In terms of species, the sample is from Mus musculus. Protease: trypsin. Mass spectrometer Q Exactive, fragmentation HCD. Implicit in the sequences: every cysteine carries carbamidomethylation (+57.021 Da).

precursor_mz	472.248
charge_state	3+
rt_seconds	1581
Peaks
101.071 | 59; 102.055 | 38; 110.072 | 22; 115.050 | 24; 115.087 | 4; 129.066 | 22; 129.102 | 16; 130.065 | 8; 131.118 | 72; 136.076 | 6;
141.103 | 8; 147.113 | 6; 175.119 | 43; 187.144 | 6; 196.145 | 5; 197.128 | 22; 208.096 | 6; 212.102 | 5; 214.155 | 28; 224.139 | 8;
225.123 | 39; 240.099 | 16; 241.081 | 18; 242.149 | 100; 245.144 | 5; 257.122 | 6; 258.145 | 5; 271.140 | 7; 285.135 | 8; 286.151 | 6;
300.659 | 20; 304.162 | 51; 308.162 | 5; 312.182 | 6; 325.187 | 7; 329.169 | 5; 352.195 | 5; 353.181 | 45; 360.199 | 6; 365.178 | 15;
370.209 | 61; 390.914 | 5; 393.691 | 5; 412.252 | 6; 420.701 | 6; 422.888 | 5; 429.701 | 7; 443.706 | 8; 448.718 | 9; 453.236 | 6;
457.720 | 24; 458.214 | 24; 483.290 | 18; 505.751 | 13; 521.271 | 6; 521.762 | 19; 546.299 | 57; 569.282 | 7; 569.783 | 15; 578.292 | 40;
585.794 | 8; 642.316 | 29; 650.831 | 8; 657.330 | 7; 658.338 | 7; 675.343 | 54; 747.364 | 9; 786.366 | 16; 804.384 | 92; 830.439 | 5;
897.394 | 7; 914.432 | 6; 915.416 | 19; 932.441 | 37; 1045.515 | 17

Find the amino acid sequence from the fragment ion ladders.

Charge 3+ and m/z 472.248 put the neutral mass of the precursor at 1413.722 Da.

Series: y; read from: C-terminus; start: water plus a proton (19.018):
y1 175.119: +156.101 = R
y2 304.162: +129.043 = E
y? 546.299: +242.137 = maybe E + L/I, or K + N; order not shown
y? 675.343: +129.044 = E
y? 804.384: +129.041 = E
y? 932.441: +128.057 = Q
y? 1045.515: +113.074 = L/I
Gap between the last y ion and the whole peptide (MH+): 369.21 = residues left unassigned

b series, read from the N-terminus, beginning at a proton (1.007):
b2 242.149: +241.142 = maybe L/I + Q; order not shown
b3 370.209: +128.060 = Q
b4 483.290: +113.081 = L/I

The steps fix <gap 241.142>QLQEE<gap 242.137>ER, where a mass stands for residues that they leave open. I and L are not distinguished.

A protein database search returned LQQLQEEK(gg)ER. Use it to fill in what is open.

LQ accounts for the 241.142 gap (calc. 241.143).
K(gg) accounts for the 242.137 gap (calc. 242.138).
Peptide mass: 1413.721 Da (calculated).

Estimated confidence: 99%
Marked peaks:
101.07 → Imm-Q
102.06 → Imm-E
175.12 → y1
214.16 → a2
224.14 → b2-18
225.12 → b2-17
242.15 → b2
257.12 → internal QQ
286.15 → y2-18
304.16 → y2
329.17 → y4-18^2+
352.20 → b3-18
353.18 → b3-17
370.21 → b3
393.69 → y5-18^2+
457.72 → y6-18^2+
458.21 → y6-17^2+
483.29 → b4
546.30 → y3
578.29 → y8-18^2+
642.32 → y9-18^2+
657.33 → y4-18
675.34 → y4
786.37 → y5-18
804.38 → y5
914.43 → y6-18
915.42 → y6-17
932.44 → y6
1045.52 → y7